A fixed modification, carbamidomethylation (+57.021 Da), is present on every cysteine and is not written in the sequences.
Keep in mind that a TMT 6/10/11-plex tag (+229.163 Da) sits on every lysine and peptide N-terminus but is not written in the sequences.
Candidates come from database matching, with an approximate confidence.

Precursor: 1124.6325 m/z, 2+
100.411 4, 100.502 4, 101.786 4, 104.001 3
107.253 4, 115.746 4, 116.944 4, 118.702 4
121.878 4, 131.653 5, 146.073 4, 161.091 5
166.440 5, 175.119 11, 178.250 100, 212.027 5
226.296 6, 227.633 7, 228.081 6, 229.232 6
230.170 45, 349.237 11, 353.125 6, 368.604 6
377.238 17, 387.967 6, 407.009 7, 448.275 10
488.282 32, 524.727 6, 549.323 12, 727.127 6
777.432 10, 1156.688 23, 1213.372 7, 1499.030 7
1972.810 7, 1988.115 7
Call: FATVEVTDKPVDEALR (prob. 0.90)
PTMs: only the fixed ones
Chemical formula: C95[13C]8H168N22[15N]2O31
Monoisotopic mass: 2247.2516 Da
Precursor error: -0.5 ppm
Explained intensity: 38%
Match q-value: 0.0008
From protein: Heme-binding protein 1 (HEBP1, Q9NRV9)
Location: 41-56
Protein's organism: Homo sapiens
Stretches of unproven order: V4-E5, V6-D8, K9-D12, E13-L15
Ion assignments:
cleaved tag: 230.170
y4: 488.282
y8: 1156.688
b1: 377.238
b3: 549.323
y1: 175.119
b5: 777.432
b2: 448.275

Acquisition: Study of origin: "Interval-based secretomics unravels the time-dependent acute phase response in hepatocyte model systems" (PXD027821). Sample organism: Homo sapiens. Sample details: material: secretome (cell culture supernatant). Digest: trypsin. Instrument for these spectra: Q Exactive.